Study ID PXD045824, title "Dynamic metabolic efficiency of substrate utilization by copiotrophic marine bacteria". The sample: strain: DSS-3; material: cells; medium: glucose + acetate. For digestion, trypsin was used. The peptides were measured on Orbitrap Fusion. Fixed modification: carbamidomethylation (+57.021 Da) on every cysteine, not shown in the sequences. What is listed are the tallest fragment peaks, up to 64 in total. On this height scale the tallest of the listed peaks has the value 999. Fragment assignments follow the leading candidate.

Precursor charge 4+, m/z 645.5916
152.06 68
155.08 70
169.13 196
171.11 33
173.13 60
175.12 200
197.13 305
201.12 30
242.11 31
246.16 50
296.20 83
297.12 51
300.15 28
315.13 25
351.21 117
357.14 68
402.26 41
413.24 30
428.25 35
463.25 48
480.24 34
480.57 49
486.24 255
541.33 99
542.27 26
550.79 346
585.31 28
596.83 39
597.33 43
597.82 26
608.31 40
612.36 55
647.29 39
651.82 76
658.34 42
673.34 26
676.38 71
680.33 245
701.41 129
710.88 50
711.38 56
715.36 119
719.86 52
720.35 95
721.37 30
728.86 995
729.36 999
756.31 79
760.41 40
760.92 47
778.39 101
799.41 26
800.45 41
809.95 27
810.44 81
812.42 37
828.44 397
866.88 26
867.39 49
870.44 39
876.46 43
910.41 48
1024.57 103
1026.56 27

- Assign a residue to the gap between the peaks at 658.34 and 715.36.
  The separation is 57.02, consistent with glycine (G) at residue mass 57.02.

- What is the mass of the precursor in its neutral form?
  By the relation M = (m/z − 1.00728) × 4, M is 2578.337 Da.

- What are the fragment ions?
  [(729.36, "y15^2 M+1"), (728.86, "y15^2"), (828.44, "b8"), (550.79, "y11^2"), (197.13, "internal PV"), (486.24, "y15^3"), (680.33, "y14^2"), (175.12, "y1"), (169.13, "internal PV-CO"), (701.41, "y6"), (715.36, "b7"), (351.21, "y6^2"), (1024.57, "b10"), (778.39, "y16^2"), (720.35, "y15-NH3^2"), (296.20, "internal PVV"), (810.44, "b8-H2O"), (651.82, "y13^2"), (155.08, "internal PG"), (357.14, "internal PGSD"), (719.86, "y15-H2O^2"), (463.25, "b9^2"), (876.46, "y18^2"), (658.34, "b6"), (800.45, "a8"), (402.26, "y3"), (608.31, "y12^2"), (870.44, "y8-NH3"), (428.25, "internal KELG"), (171.11, "internal LG"), (242.11, "internal PGS"), (413.24, "internal ELGI"), (585.31, "y5-NH3"), (300.15, "internal ELG"), (799.41, "y7-NH3")]

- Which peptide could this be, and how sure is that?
  DTAKELGIPVVPGSDGGVADVAEARR [confident, 99%]

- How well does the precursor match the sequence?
  The m/z calculates to 645.5910, so the error is +0.9 ppm.

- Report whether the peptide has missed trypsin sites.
  Uncut after K4 and R25; total 2.

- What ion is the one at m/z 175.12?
  The peak at m/z 175.12 is y1: the last residue (R), charge 1+.